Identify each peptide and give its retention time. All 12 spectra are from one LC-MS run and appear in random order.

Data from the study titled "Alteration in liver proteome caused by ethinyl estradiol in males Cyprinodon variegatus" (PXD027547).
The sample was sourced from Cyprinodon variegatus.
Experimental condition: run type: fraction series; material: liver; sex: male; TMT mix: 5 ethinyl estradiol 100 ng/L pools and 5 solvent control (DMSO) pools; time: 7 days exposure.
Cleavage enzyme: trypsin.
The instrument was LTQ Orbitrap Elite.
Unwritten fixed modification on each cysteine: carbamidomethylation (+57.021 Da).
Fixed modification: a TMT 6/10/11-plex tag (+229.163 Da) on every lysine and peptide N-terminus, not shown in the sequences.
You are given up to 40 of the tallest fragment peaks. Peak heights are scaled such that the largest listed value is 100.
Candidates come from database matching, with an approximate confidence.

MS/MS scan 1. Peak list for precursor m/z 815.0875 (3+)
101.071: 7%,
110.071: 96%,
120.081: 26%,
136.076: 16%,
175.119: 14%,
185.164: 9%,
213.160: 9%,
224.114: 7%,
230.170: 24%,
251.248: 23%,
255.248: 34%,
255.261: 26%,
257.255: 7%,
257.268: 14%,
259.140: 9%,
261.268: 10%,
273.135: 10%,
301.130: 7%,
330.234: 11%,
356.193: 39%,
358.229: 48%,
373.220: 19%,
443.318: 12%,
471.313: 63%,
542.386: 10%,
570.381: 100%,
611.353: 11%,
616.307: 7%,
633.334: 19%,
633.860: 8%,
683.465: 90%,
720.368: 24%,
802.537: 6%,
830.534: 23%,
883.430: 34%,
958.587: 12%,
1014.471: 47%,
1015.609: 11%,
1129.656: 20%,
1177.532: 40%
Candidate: QLVIFQGNHYMYSPYPTR
Probability: 99%
Also possible: none
Assignments:
175.119  y1
373.220  y3
633.334  y5
720.368  y6
883.430  y7
1014.471  y8
1177.532  y9
358.229  b1
471.313  b2
570.381  b3
683.465  b4
830.534  b5
958.587  b6
1015.609  b7
1129.656  b8
633.860  b9++
259.140  y2-NH3
356.193  y3-NH3
616.307  y5-NH3
330.234  a1
443.318  a2
542.386  a3
802.537  a5
185.164  int(LV-CO)
213.160  int(LV)
273.135  int(HY-CO)
301.130  int(HY)
101.071  imm(Q)
110.071  imm(H)
120.081  imm(F)
136.076  imm(Y)
230.170  tag ion
tR = 128.4 min

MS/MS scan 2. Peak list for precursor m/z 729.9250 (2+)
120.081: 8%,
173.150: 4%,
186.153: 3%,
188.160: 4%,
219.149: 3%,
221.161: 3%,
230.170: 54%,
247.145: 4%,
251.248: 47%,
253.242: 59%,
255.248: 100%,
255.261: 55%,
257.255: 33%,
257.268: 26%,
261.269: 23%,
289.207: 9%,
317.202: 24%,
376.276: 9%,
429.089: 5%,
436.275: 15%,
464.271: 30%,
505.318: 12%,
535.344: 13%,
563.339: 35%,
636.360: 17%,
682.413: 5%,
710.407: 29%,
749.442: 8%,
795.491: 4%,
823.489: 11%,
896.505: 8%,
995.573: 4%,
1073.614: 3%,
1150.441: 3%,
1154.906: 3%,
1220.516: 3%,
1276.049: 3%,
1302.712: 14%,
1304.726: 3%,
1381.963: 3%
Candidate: SFVFLMEK
Probability: 99%
Also possible: none
Assignments:
376.276  y1
505.318  y2
636.360  y3
749.442  y4
896.505  y5
995.573  y6
317.202  b1
464.271  b2
563.339  b3
710.407  b4
823.489  b5
289.207  a1
436.275  a2
535.344  a3
682.413  a4
795.491  a5
120.081  imm(F)
230.170  tag ion
tR = 152.0 min

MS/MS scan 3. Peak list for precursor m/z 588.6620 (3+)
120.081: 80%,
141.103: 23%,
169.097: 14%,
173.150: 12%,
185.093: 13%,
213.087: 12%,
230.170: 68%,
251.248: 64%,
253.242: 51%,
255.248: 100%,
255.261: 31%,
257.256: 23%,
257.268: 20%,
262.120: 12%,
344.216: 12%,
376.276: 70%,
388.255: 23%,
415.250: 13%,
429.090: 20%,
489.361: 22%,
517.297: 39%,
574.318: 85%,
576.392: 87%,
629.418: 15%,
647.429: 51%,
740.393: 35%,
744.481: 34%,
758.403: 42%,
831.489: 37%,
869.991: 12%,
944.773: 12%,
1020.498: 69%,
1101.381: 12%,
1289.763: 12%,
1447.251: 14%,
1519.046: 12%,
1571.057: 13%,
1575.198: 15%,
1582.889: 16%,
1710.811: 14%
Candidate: WTGPSFDPASLK
Probability: 99%
Also possible: none
Assignments:
376.276  y1
489.361  y2
576.392  y3
647.429  y4
744.481  y5
517.297  b2
574.318  b3
758.403  b5
1020.498  b7
629.418  y4-H2O
740.393  b5-H2O
388.255  a1
141.103  int(PA-CO)
169.097  int(PA)
185.093  int(PS)
213.087  int(DP)
120.081  imm(F)
230.170  tag ion
tR = 144.6 min

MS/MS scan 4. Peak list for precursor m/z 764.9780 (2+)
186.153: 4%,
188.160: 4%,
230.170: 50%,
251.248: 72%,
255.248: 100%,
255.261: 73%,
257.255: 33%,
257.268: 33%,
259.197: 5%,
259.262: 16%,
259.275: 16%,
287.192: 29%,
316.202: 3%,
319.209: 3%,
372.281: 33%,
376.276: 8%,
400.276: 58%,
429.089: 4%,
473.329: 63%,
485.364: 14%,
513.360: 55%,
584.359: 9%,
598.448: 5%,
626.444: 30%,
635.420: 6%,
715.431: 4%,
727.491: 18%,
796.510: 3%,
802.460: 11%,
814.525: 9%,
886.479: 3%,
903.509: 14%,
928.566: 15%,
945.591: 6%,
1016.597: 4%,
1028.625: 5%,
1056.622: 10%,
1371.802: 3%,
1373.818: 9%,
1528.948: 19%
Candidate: GIIITSNQPK
Probability: 99%
Also possible: none
Assignments:
376.276  y1
473.329  y2
715.431  y4
802.460  y5
903.509  y6
1016.597  y7
287.192  b1
400.276  b2
513.360  b3
626.444  b4
727.491  b5
814.525  b6
928.566  b7
1056.622  b8
584.359  y3-NH3
886.479  y6-NH3
796.510  b6-H2O
259.197  a1
372.281  a2
485.364  a3
598.448  a4
1028.625  a8
1528.948  prec
230.170  tag ion
tR = 92.8 min

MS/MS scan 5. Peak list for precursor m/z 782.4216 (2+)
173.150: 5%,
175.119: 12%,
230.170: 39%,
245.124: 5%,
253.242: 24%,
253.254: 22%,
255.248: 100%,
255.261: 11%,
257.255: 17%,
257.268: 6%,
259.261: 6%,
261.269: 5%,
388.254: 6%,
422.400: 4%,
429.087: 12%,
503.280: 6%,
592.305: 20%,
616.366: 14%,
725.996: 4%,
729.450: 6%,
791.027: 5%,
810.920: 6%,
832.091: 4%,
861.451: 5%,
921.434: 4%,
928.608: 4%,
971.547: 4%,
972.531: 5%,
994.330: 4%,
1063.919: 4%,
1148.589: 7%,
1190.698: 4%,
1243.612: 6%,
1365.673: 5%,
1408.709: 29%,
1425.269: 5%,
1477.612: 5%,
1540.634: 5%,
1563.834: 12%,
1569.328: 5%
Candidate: WSLLQDQTTSR
Probability: 99%
Also possible: none
Assignments:
175.119  y1
592.305  y5
1148.589  y10
503.280  b2
616.366  b3
729.450  b4
972.531  b6
245.124  y2-NH3
388.254  a1
1563.834  prec
230.170  tag ion
tR = 118.2 min

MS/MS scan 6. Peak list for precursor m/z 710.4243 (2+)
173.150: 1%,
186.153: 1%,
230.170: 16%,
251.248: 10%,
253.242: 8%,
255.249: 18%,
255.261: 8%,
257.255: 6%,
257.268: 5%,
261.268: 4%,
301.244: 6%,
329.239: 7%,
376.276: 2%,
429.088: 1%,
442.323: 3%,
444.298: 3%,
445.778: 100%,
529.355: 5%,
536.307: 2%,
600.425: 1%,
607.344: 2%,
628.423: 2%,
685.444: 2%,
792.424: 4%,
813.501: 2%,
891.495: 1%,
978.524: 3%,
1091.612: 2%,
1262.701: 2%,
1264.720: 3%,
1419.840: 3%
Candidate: VLSVGQACK
Probability: 99%
Also possible: none
Assignments:
376.276  y1
536.307  y2
607.344  y3
792.424  y5
891.495  y6
978.524  y7
1091.612  y8
329.239  b1
442.323  b2
529.355  b3
628.423  b4
685.444  b5
813.501  b6
301.244  a1
600.425  a4
1419.840  prec
230.170  tag ion
tR = 90.4 min

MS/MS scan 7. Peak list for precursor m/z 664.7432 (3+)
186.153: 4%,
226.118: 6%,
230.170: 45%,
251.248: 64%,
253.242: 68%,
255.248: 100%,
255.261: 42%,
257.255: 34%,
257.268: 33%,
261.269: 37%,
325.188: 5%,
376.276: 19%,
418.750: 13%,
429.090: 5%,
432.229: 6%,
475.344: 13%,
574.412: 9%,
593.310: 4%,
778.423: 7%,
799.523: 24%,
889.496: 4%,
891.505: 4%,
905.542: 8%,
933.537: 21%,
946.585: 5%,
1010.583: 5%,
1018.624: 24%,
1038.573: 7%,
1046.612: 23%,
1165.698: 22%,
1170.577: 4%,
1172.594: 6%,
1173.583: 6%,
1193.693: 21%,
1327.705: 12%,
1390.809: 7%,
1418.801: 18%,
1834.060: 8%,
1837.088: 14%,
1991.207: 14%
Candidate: SDSGKLFPQVVK
Probability: 99%
Also possible: none
Assignments:
376.276  y1
475.344  y2
574.412  y3
799.523  y5
946.585  y6
432.229  b2
933.537  b5
1046.612  b6
1193.693  b7
1418.801  b9
905.542  a5
1018.624  a6
1165.698  a7
1390.809  a9
325.188  int(PQV)
230.170  tag ion
tR = 107.0 min

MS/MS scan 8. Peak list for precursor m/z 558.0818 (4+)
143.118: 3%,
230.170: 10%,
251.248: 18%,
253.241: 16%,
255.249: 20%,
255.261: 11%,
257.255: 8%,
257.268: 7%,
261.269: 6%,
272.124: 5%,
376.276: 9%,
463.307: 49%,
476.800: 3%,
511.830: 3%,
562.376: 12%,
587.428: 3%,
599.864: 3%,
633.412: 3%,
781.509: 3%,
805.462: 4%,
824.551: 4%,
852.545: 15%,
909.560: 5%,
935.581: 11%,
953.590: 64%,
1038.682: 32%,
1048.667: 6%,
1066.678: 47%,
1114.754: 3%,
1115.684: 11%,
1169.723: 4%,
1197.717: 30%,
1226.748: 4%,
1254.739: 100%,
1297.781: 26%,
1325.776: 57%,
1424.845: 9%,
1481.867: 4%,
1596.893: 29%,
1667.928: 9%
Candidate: KHGATIMGAVGDAVSK
Probability: 99%
Also possible: none
Assignments:
376.276  y1
463.307  y2
562.376  y3
633.412  y4
805.462  y6
587.428  b1
781.509  b3
852.545  b4
953.590  b5
1066.678  b6
1197.717  b7
1254.739  b8
1325.776  b9
1424.845  b10
1481.867  b11
1596.893  b12
1667.928  b13
935.581  b5-H2O
1048.667  b6-H2O
824.551  a4
1038.682  a6
1169.723  a7
1226.748  a8
1297.781  a9
272.124  int(VGD)
230.170  tag ion
tR = 89.6 min

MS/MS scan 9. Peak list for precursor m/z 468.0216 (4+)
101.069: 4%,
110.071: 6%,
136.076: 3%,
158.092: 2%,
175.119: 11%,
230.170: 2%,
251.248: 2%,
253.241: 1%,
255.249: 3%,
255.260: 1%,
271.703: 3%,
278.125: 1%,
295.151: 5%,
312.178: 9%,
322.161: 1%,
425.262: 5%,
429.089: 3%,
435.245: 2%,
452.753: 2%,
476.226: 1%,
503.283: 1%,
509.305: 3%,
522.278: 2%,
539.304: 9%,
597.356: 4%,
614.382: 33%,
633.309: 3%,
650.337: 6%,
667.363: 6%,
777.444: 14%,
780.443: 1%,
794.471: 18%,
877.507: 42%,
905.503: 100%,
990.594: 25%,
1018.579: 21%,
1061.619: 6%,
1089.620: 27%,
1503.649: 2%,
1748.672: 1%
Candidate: RLDYQIALQNLHR
Probability: 99%
Also possible: none
Assignments:
175.119  y1
312.178  y2
425.262  y3
539.304  y4
667.363  y5
780.443  y6
614.382  b3
777.444  b4
905.503  b5
1018.579  b6
1089.620  b7
158.092  y1-NH3
295.151  y2-NH3
522.278  y4-NH3
650.337  y5-NH3
597.356  b3-NH3
877.507  a5
990.594  a6
101.069  imm(Q)
110.071  imm(H)
136.076  imm(Y)
230.170  tag ion
tR = 99.0 min

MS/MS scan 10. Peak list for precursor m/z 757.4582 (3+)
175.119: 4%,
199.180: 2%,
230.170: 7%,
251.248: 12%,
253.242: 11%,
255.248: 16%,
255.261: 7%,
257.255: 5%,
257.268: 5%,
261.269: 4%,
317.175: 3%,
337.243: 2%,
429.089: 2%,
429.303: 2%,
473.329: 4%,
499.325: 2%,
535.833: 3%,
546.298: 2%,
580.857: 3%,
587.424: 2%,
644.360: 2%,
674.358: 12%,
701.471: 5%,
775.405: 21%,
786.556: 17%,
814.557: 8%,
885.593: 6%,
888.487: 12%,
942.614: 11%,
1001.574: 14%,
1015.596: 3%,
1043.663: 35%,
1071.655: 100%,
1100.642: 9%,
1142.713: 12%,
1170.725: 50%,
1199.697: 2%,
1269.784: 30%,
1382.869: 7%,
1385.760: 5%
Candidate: KNIAGEVVLITGAGSGIGR
Probability: 99%
Also possible: none
Assignments:
175.119  y1
546.298  y6
674.358  y8
775.405  y9
888.487  y10
1001.574  y11
1100.642  y12
1199.697  y13
1385.760  y15
587.424  b1
701.471  b2
814.557  b3
885.593  b4
942.614  b5
1071.655  b6
1170.725  b7
1269.784  b8
1382.869  b9
786.556  a3
1043.663  a6
230.170  tag ion
tR = 129.1 min

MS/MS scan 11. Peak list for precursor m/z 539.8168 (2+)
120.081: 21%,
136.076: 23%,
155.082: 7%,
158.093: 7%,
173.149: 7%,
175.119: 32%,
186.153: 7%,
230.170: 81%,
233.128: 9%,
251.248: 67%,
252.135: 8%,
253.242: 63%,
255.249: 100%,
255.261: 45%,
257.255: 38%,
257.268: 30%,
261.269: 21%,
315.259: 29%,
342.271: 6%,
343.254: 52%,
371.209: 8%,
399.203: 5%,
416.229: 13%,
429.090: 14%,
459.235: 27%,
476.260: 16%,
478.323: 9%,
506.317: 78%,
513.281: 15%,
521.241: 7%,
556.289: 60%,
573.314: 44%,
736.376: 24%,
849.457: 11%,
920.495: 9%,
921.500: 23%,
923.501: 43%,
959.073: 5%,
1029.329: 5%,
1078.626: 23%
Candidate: LYPPGFR
Probability: 95%
Also possible: none
Assignments:
175.119  y1
476.260  y4
573.314  y5
736.376  y6
343.254  b1
506.317  b2
158.093  y1-NH3
459.235  y4-NH3
556.289  y5-NH3
315.259  a1
478.323  a2
1078.626  prec
252.135  int(PPG)
399.203  int(PPGF)
120.081  imm(F)
136.076  imm(Y)
230.170  tag ion
tR = 105.4 min

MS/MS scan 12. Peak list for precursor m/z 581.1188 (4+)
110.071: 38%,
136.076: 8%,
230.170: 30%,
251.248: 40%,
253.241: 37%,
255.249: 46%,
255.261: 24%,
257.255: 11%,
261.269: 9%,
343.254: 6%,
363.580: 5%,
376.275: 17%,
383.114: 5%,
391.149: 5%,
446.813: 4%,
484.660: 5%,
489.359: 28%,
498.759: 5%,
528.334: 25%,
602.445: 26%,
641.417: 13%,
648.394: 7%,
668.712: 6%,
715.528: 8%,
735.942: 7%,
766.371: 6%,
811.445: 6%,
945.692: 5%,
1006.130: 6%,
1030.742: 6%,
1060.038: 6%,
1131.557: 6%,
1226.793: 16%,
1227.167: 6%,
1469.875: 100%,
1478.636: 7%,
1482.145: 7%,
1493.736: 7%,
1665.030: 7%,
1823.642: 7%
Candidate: IQGLIDKQDHLLLK
Probability: 99%
Also possible: none
Assignments:
376.275  y1
489.359  y2
602.445  y3
715.528  y4
343.254  b1
528.334  b3
641.417  b4
1226.793  b7
1469.875  b9
110.071  imm(H)
230.170  tag ion
tR = 127.7 min